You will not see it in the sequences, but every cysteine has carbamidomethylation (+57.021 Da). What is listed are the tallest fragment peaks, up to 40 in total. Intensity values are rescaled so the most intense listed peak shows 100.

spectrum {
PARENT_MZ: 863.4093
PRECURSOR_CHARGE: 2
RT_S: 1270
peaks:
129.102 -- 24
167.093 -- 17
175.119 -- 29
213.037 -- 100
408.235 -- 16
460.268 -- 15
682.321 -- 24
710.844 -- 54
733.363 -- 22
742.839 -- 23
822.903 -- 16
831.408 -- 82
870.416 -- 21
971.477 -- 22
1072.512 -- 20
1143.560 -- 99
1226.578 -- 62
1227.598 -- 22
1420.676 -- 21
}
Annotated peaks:
175.119 y1 +R
460.268 y3 +VW
733.363 y6 +SGE
870.416 y7 +H
971.477 y8 +T
1072.512 y9 +T
1143.560 y10 +A
742.839 y13(2+) +GHM[Oxidation]
1420.676 y13-64
710.844 y13-64(2+)
831.408 parent-64(2+)
Rank 1: LQGHM[Oxidation]ATTHSGEVWR (firm)
Molecular formula: C73H112N24O23S
Theoretical neutral mass: 1724.8053 Da
Error: -0.7 ppm
Intensity explained: 59%
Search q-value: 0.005
From protein: Protein kinase domain-containing protein (DPMN_108067, A0A9D4K8C6)
Protein positions: 194-208
Species: Dreissena polymorpha
Residues whose order the peaks leave open: L1-Q2, G3-M5, S10-E12, V13-W14

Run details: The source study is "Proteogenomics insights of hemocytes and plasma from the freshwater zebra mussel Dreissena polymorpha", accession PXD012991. Sample from Dreissena polymorpha. The peptides come from proteins digested with trypsin. The spectra were recorded on Q Exactive.